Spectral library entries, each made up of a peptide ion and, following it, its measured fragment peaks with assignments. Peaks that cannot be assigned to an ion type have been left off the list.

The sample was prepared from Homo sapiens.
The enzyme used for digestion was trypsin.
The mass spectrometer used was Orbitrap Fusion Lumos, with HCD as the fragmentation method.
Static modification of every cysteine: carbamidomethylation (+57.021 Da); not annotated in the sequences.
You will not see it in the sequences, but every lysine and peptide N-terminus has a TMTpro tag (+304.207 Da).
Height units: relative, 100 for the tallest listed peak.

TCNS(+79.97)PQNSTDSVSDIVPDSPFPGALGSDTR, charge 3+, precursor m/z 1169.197
(120.081, 8) imm F
(175.119, 14) y1
(185.092, 12) internal-SP
(213.087, 23) internal-PD
(226.119, 24) internal-PQ
(259.140, 9) y2-NH3
(276.167, 100) y2
(300.119, 22) internal-PDS
(305.215, 11) whole tag
(406.262, 15) b1
(535.247, 11) y5
(566.293, 13) b2
(648.331, 11) y6
(680.336, 48) b3
(749.357, 90) b4-H3PO4
(776.390, 9) y8
(873.442, 80) y9
(974.468, 16) b6-H3PO4
(1072.445, 21) b6
(1088.509, 12) b7-H3PO4
(1117.563, 27) y11
(1186.487, 8) b7
(1186.583, 8) y12-H2O
(1204.595, 62) y12
(1416.675, 67) y14
(1515.741, 9) y15
Chance of being right: 0.99

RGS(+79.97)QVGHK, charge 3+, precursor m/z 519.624
(110.071, 38) imm H
(112.087, 21) imm R-NH3
(294.183, 42) b3-H3PO4²⁺
(305.214, 100) whole tag
(358.212, 39) b4-H3PO4²⁺
(451.320, 73) y1
(486.964, 97) precursor-H3PO4³⁺
(588.379, 23) y2
(645.400, 29) y3
Chance of being right: 0.99